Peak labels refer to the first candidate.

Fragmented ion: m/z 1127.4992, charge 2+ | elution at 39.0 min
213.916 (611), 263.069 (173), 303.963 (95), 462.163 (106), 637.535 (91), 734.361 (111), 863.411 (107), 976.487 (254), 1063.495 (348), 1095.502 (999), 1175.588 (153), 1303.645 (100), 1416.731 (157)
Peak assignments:
p-CH4SO++: 1095.502
y8+: 976.487
b2+: 263.069
y12+: 1416.731
y10+: 1175.588
y6+: 734.361
y7+: 863.411
b4+: 462.163
y11+: 1303.645
Putative peptide: DM[Oxidation]AQM[Oxidation]NDLQAQIEESNKEK, 90%
Formula: C89H148N26O38S2; Mass error: -2.3 ppm; Explained intensity: 65%

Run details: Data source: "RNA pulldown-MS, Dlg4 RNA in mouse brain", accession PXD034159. This sample is of Mus musculus origin. Protease used: trypsin. Spectrometer: Q Exactive HF.